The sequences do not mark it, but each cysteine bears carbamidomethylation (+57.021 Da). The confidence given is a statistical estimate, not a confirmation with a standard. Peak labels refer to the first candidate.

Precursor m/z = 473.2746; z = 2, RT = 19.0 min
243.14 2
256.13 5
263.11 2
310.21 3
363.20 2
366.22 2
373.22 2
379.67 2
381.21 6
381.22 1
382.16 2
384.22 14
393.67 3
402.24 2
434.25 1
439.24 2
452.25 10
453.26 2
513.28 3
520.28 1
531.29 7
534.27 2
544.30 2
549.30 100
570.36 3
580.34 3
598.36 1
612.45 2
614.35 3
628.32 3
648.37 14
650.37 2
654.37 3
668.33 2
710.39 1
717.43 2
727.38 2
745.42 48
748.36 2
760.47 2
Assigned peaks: y(3) +SKF = 381.22; y(4) +A = 452.25; y(5) +P = 549.30; y(6) +V = 648.37; y(7) +P = 745.42; y(7)^2 = 373.22; y(3)-H2O = 363.20; y(4)-H2O = 434.25; y(5)-H2O = 531.29; int. PAS = 256.13; int. LPV = 310.21; int. PASK = 384.22
Putative peptide: SLPVPASKF [0.99]
Modifications: none
Formula: C45H72N10O12
Intensity explained: 77%
Bonds covered: 5 of 8
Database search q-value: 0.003
From protein: Indolepyruvate decarboxylase 6 (DAPK24_022430, A0AAV5R3A1)
Position in protein: 347-355
Observed mass: 944.535 Da
Peptide ends: one end was not made by the enzyme

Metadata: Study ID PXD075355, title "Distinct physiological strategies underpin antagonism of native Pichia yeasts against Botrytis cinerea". Species listed for the study: Pichia kudriavzevii and Pichia kluyveri. The sample: material: cells from culture; treatment: mono-culture. Proteins were subjected to digestion with trypsin. The experiment used timsTOF Pro as its mass spectrometer.